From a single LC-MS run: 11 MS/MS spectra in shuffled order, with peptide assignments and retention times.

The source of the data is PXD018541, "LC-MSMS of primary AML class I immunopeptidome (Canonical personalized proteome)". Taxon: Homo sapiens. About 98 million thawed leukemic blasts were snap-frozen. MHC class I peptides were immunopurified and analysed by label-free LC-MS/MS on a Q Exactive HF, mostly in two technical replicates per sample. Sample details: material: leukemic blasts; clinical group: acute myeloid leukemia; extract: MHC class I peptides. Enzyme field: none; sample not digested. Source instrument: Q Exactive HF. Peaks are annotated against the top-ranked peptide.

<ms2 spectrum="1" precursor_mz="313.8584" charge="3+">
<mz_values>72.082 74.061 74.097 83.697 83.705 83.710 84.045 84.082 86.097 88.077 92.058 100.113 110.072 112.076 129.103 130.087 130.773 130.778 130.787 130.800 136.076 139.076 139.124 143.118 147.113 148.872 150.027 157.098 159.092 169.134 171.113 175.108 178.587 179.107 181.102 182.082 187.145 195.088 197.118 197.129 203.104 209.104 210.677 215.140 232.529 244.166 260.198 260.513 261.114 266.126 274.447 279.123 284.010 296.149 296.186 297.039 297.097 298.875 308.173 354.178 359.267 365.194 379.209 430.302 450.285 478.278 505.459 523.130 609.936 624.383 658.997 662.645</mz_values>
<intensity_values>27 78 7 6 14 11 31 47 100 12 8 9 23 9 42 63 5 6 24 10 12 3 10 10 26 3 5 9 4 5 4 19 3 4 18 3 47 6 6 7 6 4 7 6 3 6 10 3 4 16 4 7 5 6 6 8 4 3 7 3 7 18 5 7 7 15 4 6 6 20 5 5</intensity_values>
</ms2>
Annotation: 147.11 y1 +K; 74.06 y1++; 260.20 y2 +L; 359.27 y3 +V; 430.30 y4 +A; 624.38 y6 +GH; 203.10 b2 +TT; 129.10 y1-H2O; 130.09 y1-NH3; 175.11 a2; 143.12 internal-LG-CO; 171.11 internal-LG; 187.15 internal-TL-CO; 195.09 internal-GH; 197.13 internal-TL-H2O; 209.10 internal-HA; 215.14 internal-TL; 266.13 internal-GHA; 308.17 internal-LGH; 365.19 internal-GHAV; 379.21 internal-LGHA; 72.08 imm. V; 84.08 imm. K-NH3; 86.10 imm. L/I; 110.07 imm. H
Peptide: TTLGHAVLK, probability 0.99
RT (min): 34.9

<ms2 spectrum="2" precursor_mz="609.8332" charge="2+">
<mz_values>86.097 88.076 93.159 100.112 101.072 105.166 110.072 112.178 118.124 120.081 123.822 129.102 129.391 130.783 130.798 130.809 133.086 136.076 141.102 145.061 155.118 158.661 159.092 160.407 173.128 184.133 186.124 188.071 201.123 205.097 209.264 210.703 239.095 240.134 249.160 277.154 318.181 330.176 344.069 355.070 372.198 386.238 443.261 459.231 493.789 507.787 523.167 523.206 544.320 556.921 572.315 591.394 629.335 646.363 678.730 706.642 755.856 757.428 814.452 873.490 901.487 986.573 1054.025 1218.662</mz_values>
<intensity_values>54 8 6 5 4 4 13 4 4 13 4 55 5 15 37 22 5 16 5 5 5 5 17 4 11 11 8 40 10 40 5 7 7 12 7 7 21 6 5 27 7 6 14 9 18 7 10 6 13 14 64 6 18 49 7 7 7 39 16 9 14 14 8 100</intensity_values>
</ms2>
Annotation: 205.10 y1 +W; 318.18 y2 +L; 372.20 b3 +RSQ; 459.23 b4 +S; 572.32 b5 +I; 629.34 b6 +G; 757.43 b7 +K; 814.45 b8 +G; 901.49 b9 +S; 507.79 b10++ +L; 544.32 a5; 873.49 a9; 1218.66 precursor; 330.18 internal-GKGS; 386.24 internal-SIGK; 86.10 imm. L/I; 101.07 imm. Q; 159.09 imm. W
Peptide: RSQSIGKGSLW, probability 0.99
RT (min): 59.3

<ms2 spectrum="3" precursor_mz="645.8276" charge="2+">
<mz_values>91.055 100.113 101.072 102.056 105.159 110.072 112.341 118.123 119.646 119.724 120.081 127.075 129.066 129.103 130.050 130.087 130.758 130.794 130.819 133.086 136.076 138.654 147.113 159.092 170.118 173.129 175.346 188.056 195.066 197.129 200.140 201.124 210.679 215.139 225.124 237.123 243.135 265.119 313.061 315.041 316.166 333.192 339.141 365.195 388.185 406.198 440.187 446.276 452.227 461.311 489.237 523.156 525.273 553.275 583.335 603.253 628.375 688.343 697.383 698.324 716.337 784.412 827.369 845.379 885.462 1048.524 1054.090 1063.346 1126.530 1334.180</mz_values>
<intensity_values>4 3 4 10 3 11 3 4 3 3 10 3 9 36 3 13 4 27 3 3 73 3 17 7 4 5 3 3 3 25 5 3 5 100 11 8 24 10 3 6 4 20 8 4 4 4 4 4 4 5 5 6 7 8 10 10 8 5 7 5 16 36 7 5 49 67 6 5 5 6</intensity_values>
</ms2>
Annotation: 147.11 y1 +K; 333.19 y2 +W; 446.28 y3 +I; 583.34 y4 +H; 697.38 y5 +N; 784.41 y6 +S; 885.46 y7 +T; 1048.52 y8 +Y; 243.14 b2 +EI; 406.20 b3 +Y; 845.38 b7; 129.10 y1-H2O; 130.09 y1-NH3; 316.17 y2-NH3; 225.12 b2-H2O; 388.19 b3-H2O; 489.24 b4-H2O; 827.37 b7-H2O; 1126.53 b9-H2O; 102.06 a1; 215.14 a2; 237.12 internal-YT-CO; 265.12 internal-YT; 339.14 internal-SNH; 365.20 internal-NHI; 440.19 internal-TSNH; 452.23 internal-SNHI; 110.07 imm. H; 136.08 imm. Y; 159.09 imm. W
Peptide: EIYTSNHIWK, probability 0.99
RT (min): 52.5

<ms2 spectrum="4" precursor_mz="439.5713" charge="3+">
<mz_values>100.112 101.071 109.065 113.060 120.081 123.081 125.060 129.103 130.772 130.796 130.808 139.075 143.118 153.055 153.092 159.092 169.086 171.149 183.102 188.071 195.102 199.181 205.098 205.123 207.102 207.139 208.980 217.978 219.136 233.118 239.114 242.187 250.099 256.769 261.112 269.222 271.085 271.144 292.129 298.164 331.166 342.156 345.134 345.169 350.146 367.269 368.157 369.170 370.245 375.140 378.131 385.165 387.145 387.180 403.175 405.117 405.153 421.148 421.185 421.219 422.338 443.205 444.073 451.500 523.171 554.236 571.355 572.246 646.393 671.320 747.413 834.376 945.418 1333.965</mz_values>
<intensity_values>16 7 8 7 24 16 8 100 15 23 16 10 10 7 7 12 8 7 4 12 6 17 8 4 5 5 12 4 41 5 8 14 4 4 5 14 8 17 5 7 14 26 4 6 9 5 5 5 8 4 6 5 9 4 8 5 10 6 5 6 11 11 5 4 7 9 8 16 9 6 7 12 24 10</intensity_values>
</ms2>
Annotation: 205.10 y1 +W; 342.16 y2 +H; 443.21 y3 +T; 572.25 y4 +E; 671.32 y5 +V; 834.38 y6 +Y; 646.39 b5; 554.24 y4-H2O; 945.42 y7-NH3; 199.18 a2; 101.07 imm. Q; 159.09 imm. W
Peptide: ILKQYVETHW, probability 0.99
RT (min): 66.4

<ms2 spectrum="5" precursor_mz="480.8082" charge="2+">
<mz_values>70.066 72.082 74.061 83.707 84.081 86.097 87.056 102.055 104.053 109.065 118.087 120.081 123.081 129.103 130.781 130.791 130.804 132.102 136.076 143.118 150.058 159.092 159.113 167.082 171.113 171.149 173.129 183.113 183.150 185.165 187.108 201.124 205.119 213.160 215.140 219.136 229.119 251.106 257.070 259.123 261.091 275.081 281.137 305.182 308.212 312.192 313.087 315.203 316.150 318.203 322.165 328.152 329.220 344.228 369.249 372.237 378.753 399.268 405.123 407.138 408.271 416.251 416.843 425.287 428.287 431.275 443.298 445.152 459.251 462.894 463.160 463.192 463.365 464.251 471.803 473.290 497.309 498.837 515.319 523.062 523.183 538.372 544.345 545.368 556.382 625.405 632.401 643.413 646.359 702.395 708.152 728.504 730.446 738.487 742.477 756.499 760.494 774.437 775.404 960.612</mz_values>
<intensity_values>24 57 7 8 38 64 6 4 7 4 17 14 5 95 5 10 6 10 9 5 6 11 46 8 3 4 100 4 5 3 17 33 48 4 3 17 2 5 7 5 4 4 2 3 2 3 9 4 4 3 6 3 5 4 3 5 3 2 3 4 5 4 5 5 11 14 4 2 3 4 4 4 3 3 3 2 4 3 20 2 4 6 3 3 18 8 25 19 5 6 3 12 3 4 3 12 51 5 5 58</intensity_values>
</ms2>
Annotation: 118.09 y1 +V; 205.12 y2 +S; 318.20 y3 +L; 545.37 y5 +KV; 632.40 y6 +S; 760.49 y7 +K; 201.12 b2 +SL; 329.22 b3 +K; 416.25 b4 +S; 544.35 b5 +K; 643.41 b6 +V; 756.50 b7 +L; 378.75 b7++; 187.11 y2-H2O; 742.48 y7-H2O; 372.24 y7-NH3++; 428.29 y8-H2O++; 183.11 b2-H2O; 312.19 b3-NH3; 625.41 b6-H2O; 738.49 b7-H2O; 173.13 a2; 728.50 a7; 471.80 precursor-H2O++; 960.61 precursor; 185.17 internal-VL-CO; 213.16 internal-VL; 315.20 internal-SKV; 344.23 internal-KSK; 443.30 internal-KSKV; 72.08 imm. V; 84.08 imm. K-NH3; 86.10 imm. L/I
Peptide: SLKSKVLSV, probability 0.99
RT (min): 50.6

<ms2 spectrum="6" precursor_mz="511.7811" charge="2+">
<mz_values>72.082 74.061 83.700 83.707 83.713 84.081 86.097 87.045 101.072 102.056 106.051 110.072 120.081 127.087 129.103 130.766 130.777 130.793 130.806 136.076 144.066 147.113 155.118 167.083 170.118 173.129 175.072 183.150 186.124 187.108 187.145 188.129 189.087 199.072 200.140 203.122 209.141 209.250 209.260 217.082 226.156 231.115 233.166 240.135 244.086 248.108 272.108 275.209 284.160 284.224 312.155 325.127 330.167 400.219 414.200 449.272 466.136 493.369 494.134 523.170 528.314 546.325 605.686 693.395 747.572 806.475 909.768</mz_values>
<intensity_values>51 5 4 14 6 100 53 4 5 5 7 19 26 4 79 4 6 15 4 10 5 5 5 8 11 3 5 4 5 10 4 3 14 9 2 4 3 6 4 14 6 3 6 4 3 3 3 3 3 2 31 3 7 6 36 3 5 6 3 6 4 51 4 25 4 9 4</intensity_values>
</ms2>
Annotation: 147.11 y1 +K; 275.21 y2 +K; 449.27 y4 +SS; 546.33 y5 +P; 693.40 y6 +F; 806.48 y7 +L; 217.08 b2 +DT; 330.17 b3 +L; 129.10 y1-H2O; 528.31 y5-H2O; 199.07 b2-H2O; 312.16 b3-H2O; 189.09 a2; 400.22 internal-PSSK; 74.06 imm. T; 84.08 imm. K-NH3; 86.10 imm. L/I; 120.08 imm. F
Peptide: DTLFPSSKK, probability 0.99
RT (min): 39.8

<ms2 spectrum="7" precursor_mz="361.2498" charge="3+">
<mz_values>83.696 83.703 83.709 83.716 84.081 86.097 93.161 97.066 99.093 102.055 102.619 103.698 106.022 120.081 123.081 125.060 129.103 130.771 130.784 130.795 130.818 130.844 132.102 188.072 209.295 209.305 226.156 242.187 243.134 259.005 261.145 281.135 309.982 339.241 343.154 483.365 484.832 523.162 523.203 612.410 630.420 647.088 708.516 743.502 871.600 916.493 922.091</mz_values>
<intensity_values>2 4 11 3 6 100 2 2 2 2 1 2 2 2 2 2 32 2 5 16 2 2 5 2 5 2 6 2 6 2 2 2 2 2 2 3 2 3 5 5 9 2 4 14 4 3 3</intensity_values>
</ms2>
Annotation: 132.10 y1 +L; 261.15 y2 +E; 630.42 y5 +KKL; 743.50 y6 +L; 871.60 y7 +K; 484.83 y8++ +P; 339.24 b3 +LPK; 708.52 b6 +LKK; 243.13 y2-H2O; 612.41 y5-H2O; 226.16 internal-PK; 242.19 internal-KL; 483.37 internal-LKKL; 84.08 imm. K-NH3; 86.10 imm. L/I; 102.06 imm. E
Peptide: LPKLKKLEL, probability 0.99
RT (min): 66.8

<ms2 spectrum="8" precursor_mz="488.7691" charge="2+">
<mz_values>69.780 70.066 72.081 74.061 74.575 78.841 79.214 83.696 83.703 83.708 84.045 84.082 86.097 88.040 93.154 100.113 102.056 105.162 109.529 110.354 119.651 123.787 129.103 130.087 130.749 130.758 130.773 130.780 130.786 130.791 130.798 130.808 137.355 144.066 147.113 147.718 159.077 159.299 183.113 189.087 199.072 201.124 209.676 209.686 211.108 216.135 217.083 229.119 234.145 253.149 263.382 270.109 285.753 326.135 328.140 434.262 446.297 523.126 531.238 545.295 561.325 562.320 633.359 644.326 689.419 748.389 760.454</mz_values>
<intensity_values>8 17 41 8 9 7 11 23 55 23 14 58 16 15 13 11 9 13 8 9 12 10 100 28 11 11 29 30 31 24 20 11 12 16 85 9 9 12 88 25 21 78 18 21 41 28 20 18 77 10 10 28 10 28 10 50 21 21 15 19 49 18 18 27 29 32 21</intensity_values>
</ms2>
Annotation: 147.11 y1 +K; 234.15 y2 +S; 446.30 y4 +LV; 561.33 y5 +D; 689.42 y6 +K; 760.45 y7 +A; 217.08 b2 +DT; 531.24 b5 +AKD; 644.33 b6 +L; 129.10 y1-H2O; 130.09 y1-NH3; 216.14 y2-H2O; 199.07 b2-H2O; 270.11 b3-H2O; 88.04 a1; 189.09 a2; 72.08 imm. V; 74.06 imm. T; 84.08 imm. K-NH3; 86.10 imm. L/I
Peptide: DTAKDLVSK, probability 0.99
Looks chimeric with: EVDAQSSLK [z=2] - 229.12 b2; 434.26 y4; 562.32 y5; 633.36 y6; 748.39 y7
RT (min): 23.3

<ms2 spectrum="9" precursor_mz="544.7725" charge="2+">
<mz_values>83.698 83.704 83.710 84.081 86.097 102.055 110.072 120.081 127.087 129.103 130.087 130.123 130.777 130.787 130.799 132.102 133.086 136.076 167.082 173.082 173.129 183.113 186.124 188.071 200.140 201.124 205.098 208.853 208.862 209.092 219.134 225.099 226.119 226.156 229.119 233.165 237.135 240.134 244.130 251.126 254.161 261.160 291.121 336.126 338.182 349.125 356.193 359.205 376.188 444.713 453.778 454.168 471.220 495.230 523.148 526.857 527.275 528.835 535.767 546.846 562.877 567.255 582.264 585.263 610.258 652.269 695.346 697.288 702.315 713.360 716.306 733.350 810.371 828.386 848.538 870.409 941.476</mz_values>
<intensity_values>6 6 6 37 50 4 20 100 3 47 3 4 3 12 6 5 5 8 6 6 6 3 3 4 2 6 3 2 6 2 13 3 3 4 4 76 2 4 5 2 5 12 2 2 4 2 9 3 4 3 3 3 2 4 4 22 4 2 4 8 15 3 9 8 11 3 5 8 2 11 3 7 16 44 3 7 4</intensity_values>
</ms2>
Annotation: 132.10 y1 +L; 219.13 y2 +S; 356.19 y3 +H; 471.22 y4 +D; 585.26 y5 +N; 713.36 y6 +K; 828.39 y7 +D; 941.48 y8 +L; 261.16 b2 +FL; 376.19 b3 +D; 733.35 b6 +KND; 870.41 b7 +H; 201.12 y2-H2O; 338.18 y3-H2O; 567.26 y5-H2O; 695.35 y6-H2O; 810.37 y7-H2O; 244.13 b4-NH3++; 233.17 a2; 535.77 precursor-H2O++; 225.10 internal-HS; 229.12 internal-LD; 454.17 internal-NDHS; 495.23 internal-KNDH; 84.08 imm. K-NH3; 86.10 imm. L/I; 110.07 imm. H; 120.08 imm. F
Peptide: FLDKNDHSL, probability 0.99
RT (min): 42.0

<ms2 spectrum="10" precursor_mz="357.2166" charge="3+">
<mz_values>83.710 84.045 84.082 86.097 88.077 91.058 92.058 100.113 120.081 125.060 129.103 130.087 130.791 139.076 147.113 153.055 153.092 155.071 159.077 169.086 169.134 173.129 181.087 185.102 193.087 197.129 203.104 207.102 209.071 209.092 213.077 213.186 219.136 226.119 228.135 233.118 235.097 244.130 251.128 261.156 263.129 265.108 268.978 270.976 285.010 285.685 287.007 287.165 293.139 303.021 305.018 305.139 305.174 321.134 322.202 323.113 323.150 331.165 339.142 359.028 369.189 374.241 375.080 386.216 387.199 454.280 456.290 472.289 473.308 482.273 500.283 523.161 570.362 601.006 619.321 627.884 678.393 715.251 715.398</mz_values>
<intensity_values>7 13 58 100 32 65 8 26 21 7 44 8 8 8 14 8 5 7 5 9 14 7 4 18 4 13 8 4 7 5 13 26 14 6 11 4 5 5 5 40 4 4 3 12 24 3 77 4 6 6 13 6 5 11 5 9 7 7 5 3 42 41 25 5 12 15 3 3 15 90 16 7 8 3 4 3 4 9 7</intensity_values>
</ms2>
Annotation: 147.11 y1 +K; 261.16 y2 +N; 374.24 y3 +I; 473.31 y4 +V; 570.36 y5 +P; 285.69 y5++; 387.20 b3 +ETR; 500.28 b4 +I; 129.10 y1-H2O; 130.09 y1-NH3; 244.13 y2-NH3; 369.19 b3-H2O; 482.27 b4-H2O; 678.39 b6-H2O; 203.10 a2; 472.29 a4; 84.05 imm. E-H2O; 84.08 imm. K-NH3; 86.10 imm. L/I
Peptide: ETRIPVINK, probability 0.99
RT (min): 42.5

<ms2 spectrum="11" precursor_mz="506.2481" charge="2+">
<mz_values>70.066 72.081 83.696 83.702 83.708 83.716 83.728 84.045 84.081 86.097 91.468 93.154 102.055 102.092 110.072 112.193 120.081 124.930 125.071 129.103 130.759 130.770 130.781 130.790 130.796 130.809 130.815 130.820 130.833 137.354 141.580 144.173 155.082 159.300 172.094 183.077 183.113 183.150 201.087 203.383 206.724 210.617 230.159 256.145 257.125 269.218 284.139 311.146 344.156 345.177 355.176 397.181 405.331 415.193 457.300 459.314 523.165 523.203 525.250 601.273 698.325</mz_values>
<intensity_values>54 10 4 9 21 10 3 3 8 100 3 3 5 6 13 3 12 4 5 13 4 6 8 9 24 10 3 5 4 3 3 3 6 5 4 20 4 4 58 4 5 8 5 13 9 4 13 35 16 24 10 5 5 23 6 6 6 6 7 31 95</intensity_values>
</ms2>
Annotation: 257.13 y2 +TH; 344.16 y3 +S; 415.19 y4 +A; 601.27 y5 +W; 698.33 y6 +P; 201.09 b2 +EA; 397.18 y4-H2O; 183.08 b2-H2O; 102.06 a1; 256.15 internal-PW-CO; 284.14 internal-PW; 355.18 internal-PWA; 70.07 imm. P; 84.05 imm. E-H2O; 86.10 imm. L/I; 110.07 imm. H
Peptide: EALPWASTH, probability 0.99
RT (min): 61.4